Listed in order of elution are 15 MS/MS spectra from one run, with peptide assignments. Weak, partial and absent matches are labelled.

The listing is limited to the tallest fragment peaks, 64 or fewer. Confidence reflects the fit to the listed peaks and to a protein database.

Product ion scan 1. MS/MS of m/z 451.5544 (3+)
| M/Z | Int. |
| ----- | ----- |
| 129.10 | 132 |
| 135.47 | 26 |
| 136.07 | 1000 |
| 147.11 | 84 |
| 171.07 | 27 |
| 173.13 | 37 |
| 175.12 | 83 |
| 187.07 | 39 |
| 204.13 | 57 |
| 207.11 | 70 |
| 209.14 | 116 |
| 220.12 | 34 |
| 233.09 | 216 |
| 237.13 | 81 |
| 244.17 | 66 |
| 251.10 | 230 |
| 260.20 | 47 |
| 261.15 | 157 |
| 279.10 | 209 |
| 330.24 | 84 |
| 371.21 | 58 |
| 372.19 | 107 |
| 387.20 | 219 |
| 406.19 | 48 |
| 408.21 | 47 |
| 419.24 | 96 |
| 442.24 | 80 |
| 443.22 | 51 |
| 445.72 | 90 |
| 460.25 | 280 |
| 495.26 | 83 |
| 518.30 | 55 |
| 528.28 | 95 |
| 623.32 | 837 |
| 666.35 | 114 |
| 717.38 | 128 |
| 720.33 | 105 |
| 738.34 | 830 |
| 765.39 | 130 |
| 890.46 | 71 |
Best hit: no peptide assigned

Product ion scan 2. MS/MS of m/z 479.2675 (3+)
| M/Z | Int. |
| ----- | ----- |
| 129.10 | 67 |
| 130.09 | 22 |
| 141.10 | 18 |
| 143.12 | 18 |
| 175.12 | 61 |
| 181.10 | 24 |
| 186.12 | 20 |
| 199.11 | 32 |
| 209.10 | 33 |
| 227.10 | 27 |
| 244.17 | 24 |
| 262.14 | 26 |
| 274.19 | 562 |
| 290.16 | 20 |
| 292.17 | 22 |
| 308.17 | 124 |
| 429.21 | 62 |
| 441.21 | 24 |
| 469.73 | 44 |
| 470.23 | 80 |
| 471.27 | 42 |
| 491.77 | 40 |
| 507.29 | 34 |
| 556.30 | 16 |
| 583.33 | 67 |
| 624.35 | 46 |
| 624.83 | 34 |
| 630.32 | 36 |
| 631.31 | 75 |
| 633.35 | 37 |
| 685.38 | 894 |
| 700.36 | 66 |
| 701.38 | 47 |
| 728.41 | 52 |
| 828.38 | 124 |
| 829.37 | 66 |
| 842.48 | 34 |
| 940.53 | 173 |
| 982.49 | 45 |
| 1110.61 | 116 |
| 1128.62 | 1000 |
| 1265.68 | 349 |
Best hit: not identified

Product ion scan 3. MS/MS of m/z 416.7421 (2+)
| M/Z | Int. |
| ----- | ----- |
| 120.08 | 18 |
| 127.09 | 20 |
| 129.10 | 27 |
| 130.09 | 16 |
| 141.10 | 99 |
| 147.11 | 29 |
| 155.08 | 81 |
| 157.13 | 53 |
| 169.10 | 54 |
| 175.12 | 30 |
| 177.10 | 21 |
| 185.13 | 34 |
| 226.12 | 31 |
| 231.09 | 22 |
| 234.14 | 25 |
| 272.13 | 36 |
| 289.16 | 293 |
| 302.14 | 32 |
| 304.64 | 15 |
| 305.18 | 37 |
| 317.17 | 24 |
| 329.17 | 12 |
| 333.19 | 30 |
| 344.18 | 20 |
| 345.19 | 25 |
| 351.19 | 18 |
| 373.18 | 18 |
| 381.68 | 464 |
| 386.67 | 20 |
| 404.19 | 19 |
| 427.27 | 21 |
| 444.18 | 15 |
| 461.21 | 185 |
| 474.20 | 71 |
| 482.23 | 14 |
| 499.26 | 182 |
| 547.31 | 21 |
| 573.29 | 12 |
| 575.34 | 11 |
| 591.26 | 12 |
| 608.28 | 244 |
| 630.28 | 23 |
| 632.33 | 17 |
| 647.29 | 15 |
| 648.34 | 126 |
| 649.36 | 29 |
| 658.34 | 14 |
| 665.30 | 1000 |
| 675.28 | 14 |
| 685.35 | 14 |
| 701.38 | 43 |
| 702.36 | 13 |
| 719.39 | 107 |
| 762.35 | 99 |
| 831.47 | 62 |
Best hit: LATEIASK [90%]
Order not fixed by the main ion series: E4-I5
Peak assignments:
- y1, 147.11
- y2, 234.14
- y3, 305.18
- y5, 547.31
- y7, 719.39
- b2, 185.13
- y1-H2O, 129.10
- y1-NH3, 130.09
- y7-H2O, 701.38
- y7-NH3, 702.36
- y7-H2O(2+), 351.19
- a2, 157.13
Apparently also in the isolation window: APGFGDNR (2+), giving b2 169.10, y1 175.12, b3 226.12, y2 289.16, y3 404.19, y4 461.21, y5 608.28, y6 665.30, y7 762.35

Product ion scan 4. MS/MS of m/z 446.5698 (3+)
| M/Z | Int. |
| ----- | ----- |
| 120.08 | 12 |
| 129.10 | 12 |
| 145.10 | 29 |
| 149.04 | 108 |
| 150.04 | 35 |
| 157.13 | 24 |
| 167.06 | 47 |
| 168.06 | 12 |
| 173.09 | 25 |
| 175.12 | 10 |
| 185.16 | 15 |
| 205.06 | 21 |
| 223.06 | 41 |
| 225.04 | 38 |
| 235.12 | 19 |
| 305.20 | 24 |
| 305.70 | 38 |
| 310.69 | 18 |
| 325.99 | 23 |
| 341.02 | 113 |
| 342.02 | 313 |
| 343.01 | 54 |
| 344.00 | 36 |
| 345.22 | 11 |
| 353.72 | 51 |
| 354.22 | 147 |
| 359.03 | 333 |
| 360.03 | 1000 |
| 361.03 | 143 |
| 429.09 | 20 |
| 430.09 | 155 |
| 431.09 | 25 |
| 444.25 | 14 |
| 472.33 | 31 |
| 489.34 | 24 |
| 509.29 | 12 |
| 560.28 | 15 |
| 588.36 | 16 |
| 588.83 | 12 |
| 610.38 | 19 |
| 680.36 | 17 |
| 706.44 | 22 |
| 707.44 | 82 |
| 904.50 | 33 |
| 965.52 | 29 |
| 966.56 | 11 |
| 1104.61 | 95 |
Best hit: not identified

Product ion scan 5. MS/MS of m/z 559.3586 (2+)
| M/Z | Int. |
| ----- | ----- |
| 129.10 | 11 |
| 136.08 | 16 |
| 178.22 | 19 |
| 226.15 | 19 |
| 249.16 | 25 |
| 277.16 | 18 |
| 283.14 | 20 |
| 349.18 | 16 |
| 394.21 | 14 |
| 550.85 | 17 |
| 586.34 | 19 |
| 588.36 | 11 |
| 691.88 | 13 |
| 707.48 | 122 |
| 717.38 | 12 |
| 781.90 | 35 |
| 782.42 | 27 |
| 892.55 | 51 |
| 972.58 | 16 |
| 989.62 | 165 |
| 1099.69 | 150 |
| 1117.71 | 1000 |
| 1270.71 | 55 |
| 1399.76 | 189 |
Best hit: KLPVLRYTK [20%] / KPLVLRYTK [20%]
Peak assignments under the best match:
- y8, 989.62
- b6, 707.48
- y1-H2O, 129.10
- y8-NH3, 972.58
- precursor-NH3(2+), 550.85
- precursor, 1117.71
- Imm-Y, 136.08

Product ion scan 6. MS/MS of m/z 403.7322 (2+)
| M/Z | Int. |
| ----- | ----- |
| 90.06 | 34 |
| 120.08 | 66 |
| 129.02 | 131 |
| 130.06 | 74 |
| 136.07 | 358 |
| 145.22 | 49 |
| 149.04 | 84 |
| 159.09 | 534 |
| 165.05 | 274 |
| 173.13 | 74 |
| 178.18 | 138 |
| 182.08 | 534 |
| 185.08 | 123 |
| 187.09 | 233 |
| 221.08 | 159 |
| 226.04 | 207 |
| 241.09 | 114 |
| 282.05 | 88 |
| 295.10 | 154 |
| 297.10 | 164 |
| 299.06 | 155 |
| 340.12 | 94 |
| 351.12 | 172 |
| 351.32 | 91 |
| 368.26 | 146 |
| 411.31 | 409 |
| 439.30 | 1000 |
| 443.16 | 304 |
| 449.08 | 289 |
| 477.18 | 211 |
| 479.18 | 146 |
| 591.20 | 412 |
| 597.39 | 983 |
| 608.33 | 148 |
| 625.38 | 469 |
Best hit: no peptide assigned

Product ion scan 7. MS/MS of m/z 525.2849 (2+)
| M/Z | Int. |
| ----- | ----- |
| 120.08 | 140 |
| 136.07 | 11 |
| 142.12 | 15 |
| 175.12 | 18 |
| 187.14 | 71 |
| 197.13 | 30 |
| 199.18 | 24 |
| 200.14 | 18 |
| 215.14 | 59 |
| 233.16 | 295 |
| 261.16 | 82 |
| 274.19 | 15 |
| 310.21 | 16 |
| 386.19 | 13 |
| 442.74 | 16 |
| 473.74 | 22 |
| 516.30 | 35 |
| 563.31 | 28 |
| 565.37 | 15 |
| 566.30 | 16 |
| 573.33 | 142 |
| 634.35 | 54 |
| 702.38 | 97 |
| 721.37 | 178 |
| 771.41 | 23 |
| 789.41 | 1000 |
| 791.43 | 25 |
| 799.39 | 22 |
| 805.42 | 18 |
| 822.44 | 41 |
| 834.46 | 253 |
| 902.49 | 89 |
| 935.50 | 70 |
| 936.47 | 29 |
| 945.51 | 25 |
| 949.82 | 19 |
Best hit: FLSEGELVR [95%]
Order not fixed by the main ion series: G5-L7
Peak assignments:
- y1, 175.12
- y2, 274.19
- y5, 573.33
- y6, 702.38
- y7, 789.41
- y8, 902.49
- b2, 261.16
- y8-H2O(2+), 442.74
- a2, 233.16
- Imm-F, 120.08

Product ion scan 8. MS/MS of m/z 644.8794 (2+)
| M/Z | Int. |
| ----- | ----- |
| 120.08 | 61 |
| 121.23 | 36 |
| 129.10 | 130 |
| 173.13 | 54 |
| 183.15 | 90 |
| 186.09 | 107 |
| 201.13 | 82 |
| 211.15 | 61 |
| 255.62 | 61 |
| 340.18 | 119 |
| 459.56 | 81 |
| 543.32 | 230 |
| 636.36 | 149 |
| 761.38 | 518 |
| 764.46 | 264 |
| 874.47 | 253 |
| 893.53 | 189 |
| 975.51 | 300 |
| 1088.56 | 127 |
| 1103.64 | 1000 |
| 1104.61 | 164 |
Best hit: unidentified

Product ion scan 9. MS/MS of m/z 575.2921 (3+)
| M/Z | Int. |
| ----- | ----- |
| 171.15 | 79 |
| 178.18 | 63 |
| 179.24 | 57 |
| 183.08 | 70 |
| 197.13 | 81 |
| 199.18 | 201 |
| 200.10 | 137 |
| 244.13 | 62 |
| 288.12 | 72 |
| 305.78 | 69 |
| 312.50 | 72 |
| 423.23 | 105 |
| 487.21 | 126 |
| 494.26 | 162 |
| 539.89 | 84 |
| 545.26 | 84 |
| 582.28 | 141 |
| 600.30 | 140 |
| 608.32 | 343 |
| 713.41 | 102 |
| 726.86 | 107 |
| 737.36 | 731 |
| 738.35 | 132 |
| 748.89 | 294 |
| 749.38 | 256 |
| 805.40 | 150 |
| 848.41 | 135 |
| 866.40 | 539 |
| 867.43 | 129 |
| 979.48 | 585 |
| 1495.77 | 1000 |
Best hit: unknown

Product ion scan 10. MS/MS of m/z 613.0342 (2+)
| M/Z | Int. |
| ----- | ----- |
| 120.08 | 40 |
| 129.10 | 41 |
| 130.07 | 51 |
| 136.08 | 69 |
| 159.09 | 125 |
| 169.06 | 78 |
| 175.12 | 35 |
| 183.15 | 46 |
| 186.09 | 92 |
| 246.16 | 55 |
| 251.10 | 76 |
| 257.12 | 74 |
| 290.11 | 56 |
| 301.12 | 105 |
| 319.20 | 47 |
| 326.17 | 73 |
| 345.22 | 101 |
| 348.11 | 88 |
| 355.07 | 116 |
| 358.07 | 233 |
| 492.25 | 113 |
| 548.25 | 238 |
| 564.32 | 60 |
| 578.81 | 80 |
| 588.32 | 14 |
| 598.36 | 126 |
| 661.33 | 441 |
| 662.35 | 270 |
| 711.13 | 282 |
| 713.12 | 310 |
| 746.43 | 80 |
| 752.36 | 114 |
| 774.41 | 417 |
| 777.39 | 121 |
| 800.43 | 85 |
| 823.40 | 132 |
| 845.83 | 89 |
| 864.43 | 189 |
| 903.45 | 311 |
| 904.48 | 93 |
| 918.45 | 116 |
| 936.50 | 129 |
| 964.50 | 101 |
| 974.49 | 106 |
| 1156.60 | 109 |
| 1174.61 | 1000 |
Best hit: no confident match

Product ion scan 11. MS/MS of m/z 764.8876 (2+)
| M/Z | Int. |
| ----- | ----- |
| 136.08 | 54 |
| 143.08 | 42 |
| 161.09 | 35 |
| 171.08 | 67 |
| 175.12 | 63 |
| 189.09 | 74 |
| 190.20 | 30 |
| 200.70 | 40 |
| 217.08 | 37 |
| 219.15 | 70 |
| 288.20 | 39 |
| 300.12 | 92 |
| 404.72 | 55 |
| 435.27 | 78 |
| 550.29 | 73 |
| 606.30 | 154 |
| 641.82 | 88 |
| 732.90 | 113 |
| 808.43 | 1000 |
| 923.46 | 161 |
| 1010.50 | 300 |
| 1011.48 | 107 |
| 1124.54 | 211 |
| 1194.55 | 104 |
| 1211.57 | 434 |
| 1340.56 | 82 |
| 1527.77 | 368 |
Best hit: no confident match
Several fragments fit a peptide of similar m/z: STESNSDPFEFLR (2+), giving b2 189.09, y3 435.27, y6 808.43, y7 923.46, y8 1010.50, y9 1124.54, y10 1211.57

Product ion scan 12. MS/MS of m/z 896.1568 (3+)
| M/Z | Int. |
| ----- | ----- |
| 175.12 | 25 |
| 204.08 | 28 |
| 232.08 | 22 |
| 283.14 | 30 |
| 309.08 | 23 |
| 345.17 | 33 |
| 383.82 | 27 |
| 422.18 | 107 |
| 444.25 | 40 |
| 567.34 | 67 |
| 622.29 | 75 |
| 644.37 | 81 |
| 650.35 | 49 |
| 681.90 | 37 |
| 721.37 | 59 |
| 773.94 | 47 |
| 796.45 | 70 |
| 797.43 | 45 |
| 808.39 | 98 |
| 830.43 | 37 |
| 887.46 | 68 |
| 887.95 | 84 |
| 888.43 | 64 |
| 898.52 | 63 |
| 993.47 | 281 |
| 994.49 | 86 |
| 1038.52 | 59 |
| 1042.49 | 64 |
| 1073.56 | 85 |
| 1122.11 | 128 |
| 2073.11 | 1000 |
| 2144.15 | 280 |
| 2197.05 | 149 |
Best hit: SGSIVVAPPAGAAAHLIAGDGPGIYSPLK [35%]
Peak assignments:
- y22, 2073.11
- y23, 2144.15
- b4, 345.17
- b5, 444.25
- b25(2+), 1122.11

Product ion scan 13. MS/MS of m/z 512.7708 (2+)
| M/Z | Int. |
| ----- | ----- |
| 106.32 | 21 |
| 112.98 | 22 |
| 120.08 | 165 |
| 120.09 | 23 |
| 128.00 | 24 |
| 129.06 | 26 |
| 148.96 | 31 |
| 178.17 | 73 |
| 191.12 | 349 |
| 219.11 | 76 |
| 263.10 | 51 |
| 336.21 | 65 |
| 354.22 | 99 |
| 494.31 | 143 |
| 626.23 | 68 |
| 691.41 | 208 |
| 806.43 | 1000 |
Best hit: no reliable match

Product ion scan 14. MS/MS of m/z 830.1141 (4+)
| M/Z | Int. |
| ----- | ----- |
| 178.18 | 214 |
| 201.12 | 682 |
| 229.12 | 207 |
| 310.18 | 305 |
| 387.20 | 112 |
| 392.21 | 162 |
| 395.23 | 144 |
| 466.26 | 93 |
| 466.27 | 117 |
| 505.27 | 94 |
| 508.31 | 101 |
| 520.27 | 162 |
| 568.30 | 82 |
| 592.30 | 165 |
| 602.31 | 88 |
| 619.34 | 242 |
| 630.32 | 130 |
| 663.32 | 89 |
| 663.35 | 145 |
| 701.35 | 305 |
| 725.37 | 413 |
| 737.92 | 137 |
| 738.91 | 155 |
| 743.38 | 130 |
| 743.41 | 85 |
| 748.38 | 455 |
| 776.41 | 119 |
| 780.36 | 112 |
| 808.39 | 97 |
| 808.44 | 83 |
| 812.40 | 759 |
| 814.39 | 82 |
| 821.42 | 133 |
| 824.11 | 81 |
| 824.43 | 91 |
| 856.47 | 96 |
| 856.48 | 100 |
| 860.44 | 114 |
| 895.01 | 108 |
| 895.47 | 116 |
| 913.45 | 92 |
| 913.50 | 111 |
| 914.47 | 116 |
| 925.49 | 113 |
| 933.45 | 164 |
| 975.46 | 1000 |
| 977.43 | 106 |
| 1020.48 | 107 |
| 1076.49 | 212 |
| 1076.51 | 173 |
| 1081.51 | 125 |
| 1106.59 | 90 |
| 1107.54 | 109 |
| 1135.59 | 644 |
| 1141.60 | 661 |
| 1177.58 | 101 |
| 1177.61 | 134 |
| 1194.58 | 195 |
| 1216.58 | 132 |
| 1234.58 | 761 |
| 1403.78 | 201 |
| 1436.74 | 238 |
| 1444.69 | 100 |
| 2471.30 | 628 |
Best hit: no confident match

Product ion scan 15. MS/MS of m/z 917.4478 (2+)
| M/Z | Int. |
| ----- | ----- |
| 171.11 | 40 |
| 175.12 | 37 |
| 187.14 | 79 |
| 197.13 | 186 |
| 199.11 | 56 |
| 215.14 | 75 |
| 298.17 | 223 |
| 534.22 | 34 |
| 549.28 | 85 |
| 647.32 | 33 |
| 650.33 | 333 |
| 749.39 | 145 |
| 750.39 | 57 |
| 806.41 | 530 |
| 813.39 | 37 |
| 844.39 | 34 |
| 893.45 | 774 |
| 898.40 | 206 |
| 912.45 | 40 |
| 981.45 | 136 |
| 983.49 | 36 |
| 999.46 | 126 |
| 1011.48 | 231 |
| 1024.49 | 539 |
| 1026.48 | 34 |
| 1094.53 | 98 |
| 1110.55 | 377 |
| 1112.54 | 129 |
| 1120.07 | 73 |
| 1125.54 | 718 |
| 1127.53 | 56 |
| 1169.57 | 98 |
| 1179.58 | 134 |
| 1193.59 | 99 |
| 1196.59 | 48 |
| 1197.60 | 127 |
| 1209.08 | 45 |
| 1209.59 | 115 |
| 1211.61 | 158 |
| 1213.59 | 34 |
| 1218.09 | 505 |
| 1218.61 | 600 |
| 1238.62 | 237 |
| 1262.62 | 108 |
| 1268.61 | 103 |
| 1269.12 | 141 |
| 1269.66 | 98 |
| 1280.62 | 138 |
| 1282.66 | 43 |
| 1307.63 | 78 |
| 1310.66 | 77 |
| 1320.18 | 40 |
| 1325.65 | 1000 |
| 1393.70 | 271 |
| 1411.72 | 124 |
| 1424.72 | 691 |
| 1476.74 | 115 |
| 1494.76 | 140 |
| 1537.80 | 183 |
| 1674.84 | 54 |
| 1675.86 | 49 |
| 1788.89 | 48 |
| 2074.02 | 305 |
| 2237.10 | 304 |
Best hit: unknown
Several fragments fit a peptide of similar m/z: LTTPTYGDLNHLVSLTMSGVTTC[Carbamidomethyl]LR (3+), giving b2 215.14, y4 549.28, y5 650.33, y6 749.39, y7 806.41, y8 893.45, y9 1024.49, y10 1125.54, b11 1213.59, y11 1238.62, y12 1325.65, y13 1424.72, y20 2237.10

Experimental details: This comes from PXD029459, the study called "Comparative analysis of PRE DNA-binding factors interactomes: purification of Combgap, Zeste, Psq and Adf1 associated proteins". Origin (species): Drosophila melanogaster. Recorded for this sample: strain: S2 cells; material: nuclear extract; extract: immunoprecipitation eluate. The protease used was trypsin. For these measurements the instrument was Orbitrap Fusion Lumos.